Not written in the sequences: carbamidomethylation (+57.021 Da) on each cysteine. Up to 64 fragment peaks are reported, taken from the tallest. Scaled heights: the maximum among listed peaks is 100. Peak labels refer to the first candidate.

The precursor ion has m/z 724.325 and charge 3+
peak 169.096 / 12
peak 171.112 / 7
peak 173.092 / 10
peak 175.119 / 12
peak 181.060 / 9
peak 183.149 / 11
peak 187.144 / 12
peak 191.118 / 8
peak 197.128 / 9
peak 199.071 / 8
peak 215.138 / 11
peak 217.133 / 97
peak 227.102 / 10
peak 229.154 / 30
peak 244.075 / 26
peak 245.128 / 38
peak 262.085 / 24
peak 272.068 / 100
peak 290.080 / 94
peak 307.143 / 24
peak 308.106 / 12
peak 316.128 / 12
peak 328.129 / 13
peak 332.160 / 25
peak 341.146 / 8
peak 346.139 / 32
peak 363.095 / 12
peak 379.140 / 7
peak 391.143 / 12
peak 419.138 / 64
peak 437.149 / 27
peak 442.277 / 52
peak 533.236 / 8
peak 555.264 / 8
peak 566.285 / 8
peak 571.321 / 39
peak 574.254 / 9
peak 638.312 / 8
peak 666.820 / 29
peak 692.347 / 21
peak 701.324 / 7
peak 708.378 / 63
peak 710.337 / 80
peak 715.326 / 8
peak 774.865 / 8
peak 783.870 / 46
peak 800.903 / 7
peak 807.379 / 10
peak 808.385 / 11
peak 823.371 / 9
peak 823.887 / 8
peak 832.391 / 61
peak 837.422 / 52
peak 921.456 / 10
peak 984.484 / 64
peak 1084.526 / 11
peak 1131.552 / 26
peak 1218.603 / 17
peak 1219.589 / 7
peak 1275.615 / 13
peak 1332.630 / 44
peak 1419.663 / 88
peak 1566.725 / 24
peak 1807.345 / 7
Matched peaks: 229.15: y2 +PL; 442.28: y4 +GR; 571.32: y5 +E; 708.38: y6 +H; 837.42: y7 +E; 984.48: y8 +F; 1131.55: y9 +F; 566.29: y9(2+); 1218.60: y10 +S; 1275.62: y11 +G; 638.31: y11(2+); 1332.63: y12 +G; 666.82: y12(2+); 1419.66: y13 +S; 710.34: y13(2+); 1566.73: y14 +F; 783.87: y14(2+); 832.39: y15(2+) +P; 290.08: b2 +EC; 437.15: b3 +F; 701.32: y13-H2O(2+); 774.87: y14-H2O(2+); 823.89: y15-NH3(2+); 272.07: b2-H2O; 419.14: b3-H2O; 262.09: a2; 169.10: internal AP; 217.13: internal PF-CO; 245.13: internal PF; 308.11: internal CF; 332.16: internal PFS; 379.14: internal CFA; 533.24: internal PFSGGS
Best candidate: ECFAPFSGGSFFEHEGRPL
Confidence: very strong, 99%
Formula: C99H135N25O29S | Monoisotopic mass: 2169.9578 Da | Explained intensity: 78% | Neutral mass: 2169.953 Da | Stretches of unproven order: E1-C2, G16-R17, P18-L19

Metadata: Source species: Homo sapiens. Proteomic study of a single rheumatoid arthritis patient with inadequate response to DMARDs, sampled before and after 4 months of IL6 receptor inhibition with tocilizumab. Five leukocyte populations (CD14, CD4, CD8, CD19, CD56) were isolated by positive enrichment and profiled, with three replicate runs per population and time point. The sample: clinical group: rheumatoid arthritis; material: CD56+ NK cells; method: LC-MS/MS Q Exactive. The fragments were produced by HCD.